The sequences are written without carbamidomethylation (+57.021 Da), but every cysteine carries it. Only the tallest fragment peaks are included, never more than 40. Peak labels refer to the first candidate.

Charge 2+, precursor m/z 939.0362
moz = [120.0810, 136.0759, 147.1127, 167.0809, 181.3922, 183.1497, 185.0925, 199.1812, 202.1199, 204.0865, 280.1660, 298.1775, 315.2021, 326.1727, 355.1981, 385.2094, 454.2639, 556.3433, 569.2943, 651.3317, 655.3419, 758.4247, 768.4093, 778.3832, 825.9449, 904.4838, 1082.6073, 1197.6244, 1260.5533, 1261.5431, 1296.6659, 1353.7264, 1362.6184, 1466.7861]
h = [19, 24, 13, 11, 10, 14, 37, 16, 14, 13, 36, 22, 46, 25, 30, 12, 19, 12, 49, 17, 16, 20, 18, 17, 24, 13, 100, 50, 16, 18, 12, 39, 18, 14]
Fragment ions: 1082.61 is y10, 1197.62 is y11, 569.29 is int PSLGVD, 315.20 is y3, 1353.73 is y13, 185.09 is int PS, 355.20 is int PSLG, 825.94 is y16++, 298.18 is y3-NH3, 758.42 is y7, 454.26 is int PSLGV, 768.41 is y15-H2O++, 199.18 is a2, 1466.79 is y14, 147.11 is y1, 385.21 is int LGVD, 556.34 is y5, 167.08 is int PS-H2O
Best candidate: LLPSLGVDPNLAMQLPAK (near certain)
Mods: none | Theoretical neutral mass: 1876.0492 Da | Explained intensity: 65% | Cleavages seen: 9 of 17 | Measured neutral mass: 1876.058 Da

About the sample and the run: Species: Olea europaea subsp. europaea. Cleaved with trypsin. The data come from Orbitrap Exploris 240.